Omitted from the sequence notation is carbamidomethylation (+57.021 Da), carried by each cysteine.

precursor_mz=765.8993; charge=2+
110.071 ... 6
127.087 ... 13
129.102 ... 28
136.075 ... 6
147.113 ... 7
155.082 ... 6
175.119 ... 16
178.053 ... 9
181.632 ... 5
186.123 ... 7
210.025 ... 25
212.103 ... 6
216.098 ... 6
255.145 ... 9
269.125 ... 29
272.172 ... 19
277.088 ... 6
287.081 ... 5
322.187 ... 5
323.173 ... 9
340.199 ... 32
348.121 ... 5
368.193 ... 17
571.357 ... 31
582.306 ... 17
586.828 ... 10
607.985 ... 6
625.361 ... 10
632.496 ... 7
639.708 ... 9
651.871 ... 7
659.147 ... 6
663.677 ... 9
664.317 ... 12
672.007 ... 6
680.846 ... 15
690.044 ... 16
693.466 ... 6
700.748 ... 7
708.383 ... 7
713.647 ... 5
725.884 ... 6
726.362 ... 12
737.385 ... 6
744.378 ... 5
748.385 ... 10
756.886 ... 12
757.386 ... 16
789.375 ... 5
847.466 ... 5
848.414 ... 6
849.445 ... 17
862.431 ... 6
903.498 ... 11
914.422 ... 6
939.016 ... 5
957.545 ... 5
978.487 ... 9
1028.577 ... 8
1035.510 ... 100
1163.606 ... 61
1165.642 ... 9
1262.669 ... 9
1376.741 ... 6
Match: GPNVKGEYDVTVPR
Confidence in the match: secure, 99%
Other candidates: none
Modified residues: none
Elemental formula: C67H107N19O22
Calculated mass: 1529.7838 Da
Mass error: +0.2 ppm
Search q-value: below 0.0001
Protein: AHNAK nucleoprotein (Ahnak, E9Q616)
Observed mass: 1529.784 Da
Stretches of unproven order: Y8-D9, V10-V12
Fragment annotation: [(175.119, "y1"), (272.172, "y2"), (571.357, "y5"), (849.445, "y7"), (978.487, "y8"), (1035.510, "y9"), (1163.606, "y10"), (582.306, "y10 2+"), (1262.669, "y11"), (737.385, "y13 2+"), (155.082, "b2"), (269.125, "b3"), (368.193, "b4"), (255.145, "y2-NH3"), (127.087, "a2"), (340.199, "a4"), (756.886, "precursor-H2O 2+"), (757.386, "precursor-NH3 2+"), (186.123, "internal KG"), (212.103, "internal PN"), (136.075, "immonium Y")]

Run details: Sampled organism(s): Mus musculus. Sample details: material: keratinocytes; genotype: Cre-inducible TurboID-MAP3K1 transgenic. Protease used: trypsin. Spectra from Orbitrap Eclipse, fragmentation method HCD.